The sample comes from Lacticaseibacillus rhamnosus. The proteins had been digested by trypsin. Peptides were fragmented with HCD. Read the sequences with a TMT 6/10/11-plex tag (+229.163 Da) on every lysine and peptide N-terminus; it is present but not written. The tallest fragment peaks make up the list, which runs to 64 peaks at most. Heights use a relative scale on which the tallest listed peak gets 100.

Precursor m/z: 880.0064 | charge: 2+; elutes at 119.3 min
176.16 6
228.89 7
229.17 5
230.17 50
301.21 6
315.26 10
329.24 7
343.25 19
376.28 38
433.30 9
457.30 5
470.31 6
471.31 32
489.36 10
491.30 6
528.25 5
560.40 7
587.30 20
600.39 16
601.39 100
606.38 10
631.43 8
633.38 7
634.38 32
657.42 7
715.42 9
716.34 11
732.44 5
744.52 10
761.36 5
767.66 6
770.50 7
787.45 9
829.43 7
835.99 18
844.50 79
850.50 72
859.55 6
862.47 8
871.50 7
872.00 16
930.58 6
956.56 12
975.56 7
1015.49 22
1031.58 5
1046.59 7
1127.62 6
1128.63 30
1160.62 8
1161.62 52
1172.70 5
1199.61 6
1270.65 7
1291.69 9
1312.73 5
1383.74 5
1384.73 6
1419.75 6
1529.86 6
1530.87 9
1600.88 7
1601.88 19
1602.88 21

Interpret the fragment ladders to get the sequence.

Given a precursor m/z of 880.0064 and a charge of 2+, the neutral mass equals 1757.998 Da.

We read the y series from the C-terminus, starting from water plus a proton (19.018):
y1 376.28: +357.26 = K(+229.16)
y2 489.36: +113.08 = L/I
y3 560.40: +71.04 = A
y4 631.43: +71.03 = A
y5 744.52: +113.09 = L/I
y6 859.55: +115.03 = D
y7 930.58: +71.03 = A
y9 1172.70: +242.12 = possibly E + L/I, or N + Q
Final y -> MH+: 586.31 = residues left unassigned

b series, reading in from the N-terminus, initial value a proton (1.007):
b1 301.21: +300.20 = A with the terminal +229.16
b 587.30: +286.09 = residues left unassigned
b 716.34: +129.04 = E
b 829.43: +113.09 = L/I
b 1015.49: +186.06 = possibly W, or A + D, or E + G
b 1199.61: +184.12 = possibly A + L/I
b 1270.65: +71.04 = A
b 1383.74: +113.09 = L/I
Difference between MH+ less water and the last b ion: 357.25 = K(+229.16)

These steps get as far as A[gap 286.09]ELADLAALK, leaving the gaps open. Mass does not tell L from I, so L stands for either.

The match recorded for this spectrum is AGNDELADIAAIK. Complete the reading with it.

GND weighs 286.091, for the gap of 286.09.
Its calculated mass is 1757.993 Da, and the precursor gives 1757.998.

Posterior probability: 99%
Ions assigned: 230.17 -> whole tag, 301.21 -> b1, 376.28 -> y1, 489.36 -> y2, 560.40 -> y3, 587.30 -> b4, 631.43 -> y4, 716.34 -> b5, 744.52 -> y5, 829.43 -> b6, 859.55 -> y6, 930.58 -> y7, 1015.49 -> b8, 1172.70 -> y9, 1199.61 -> b10, 1270.65 -> b11, 1383.74 -> b12, 1384.73 -> b12+i